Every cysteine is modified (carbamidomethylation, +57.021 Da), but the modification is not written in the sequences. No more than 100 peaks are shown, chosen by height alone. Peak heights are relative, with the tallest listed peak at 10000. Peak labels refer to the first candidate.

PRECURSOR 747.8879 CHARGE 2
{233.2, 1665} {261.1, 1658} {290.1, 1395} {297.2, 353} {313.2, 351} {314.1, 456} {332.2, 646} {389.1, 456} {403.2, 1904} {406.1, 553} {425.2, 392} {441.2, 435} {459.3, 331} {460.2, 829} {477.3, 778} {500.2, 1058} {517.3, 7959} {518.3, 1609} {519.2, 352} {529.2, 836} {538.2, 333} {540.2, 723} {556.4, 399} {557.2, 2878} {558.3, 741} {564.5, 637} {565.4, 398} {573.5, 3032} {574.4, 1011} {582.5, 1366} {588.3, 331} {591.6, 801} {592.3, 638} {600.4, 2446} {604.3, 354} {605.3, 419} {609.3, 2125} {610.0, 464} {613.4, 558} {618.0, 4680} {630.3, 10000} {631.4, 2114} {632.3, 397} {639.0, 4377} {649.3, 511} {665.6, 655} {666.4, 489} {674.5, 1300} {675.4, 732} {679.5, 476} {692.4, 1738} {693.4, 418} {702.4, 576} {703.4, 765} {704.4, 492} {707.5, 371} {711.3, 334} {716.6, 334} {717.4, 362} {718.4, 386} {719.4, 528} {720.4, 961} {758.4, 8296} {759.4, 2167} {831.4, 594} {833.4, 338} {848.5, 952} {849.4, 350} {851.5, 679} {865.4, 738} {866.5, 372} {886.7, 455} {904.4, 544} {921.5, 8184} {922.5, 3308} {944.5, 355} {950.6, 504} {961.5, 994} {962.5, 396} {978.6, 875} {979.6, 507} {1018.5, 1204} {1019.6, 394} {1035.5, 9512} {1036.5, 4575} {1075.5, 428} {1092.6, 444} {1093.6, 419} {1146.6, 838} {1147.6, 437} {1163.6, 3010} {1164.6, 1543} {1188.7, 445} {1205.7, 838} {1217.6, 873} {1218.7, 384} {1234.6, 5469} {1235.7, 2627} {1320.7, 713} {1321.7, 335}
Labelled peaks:
290.1: y2 +DR
403.2: y3 +L
517.3: y4 +N
630.3: y5 +L
758.4: y6 +Q
921.5: y7 +Y
1035.5: y8 +N
1163.6: y9 +Q
582.5: y9++
1234.6: y10 +A
618.0: y10++
674.5: y11++ +L
261.1: b2 +FL
332.2: b3 +A
460.2: b4 +Q
865.4: b7 +NYQ
978.6: b8 +L
1092.6: b9 +N
1205.7: b10 +L
1320.7: b11 +D
500.2: y4-NH3
613.4: y5-NH3
904.4: y7-NH3
1018.5: y8-NH3
1146.6: y9-NH3
573.5: y9-H2O++
1217.6: y10-NH3
314.1: b3-H2O
556.4: b5-H2O
557.2: b5-NH3
719.4: b6-H2O
720.4: b6-NH3
848.5: b7-NH3
961.5: b8-NH3
1075.5: b9-NH3
233.2: a2
518.3: y4 isotope
558.3: b5-NH3 isotope
631.4: y5 isotope
759.4: y6 isotope
849.4: b7-NH3 isotope
866.5: b7 isotope
922.5: y7 isotope
962.5: b8-NH3 isotope
979.6: b8 isotope
1019.6: y8-NH3 isotope
1036.5: y8 isotope
1147.6: y9-NH3 isotope
1164.6: y9 isotope
1218.7: y10-NH3 isotope
1235.7: y10 isotope
1321.7: b11 isotope
Ranked matches: {"FLAQNYQLNLDR": "99%"}
Mods: none; Chemical formula: C67H103N19O20; Calculated mass: 1493.7627 Da; Precursor error: -1.0 ppm; Intensity explained: 77%; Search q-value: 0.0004; Observed mass: 1493.761 Da

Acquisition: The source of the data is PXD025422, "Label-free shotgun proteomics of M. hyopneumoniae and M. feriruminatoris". Organisms in this study: Mesomycoplasma hyopneumoniae 232 and Mycoplasma feriruminatoris. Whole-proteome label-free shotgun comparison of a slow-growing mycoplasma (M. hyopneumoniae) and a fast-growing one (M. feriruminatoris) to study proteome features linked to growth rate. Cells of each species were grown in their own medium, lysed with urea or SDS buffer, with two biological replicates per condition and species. The peptides result from digestion with trypsin. How were the spectra acquired? On LTQ Orbitrap Velos, using CID. Fragment m/z values are accurate only to about 0.5.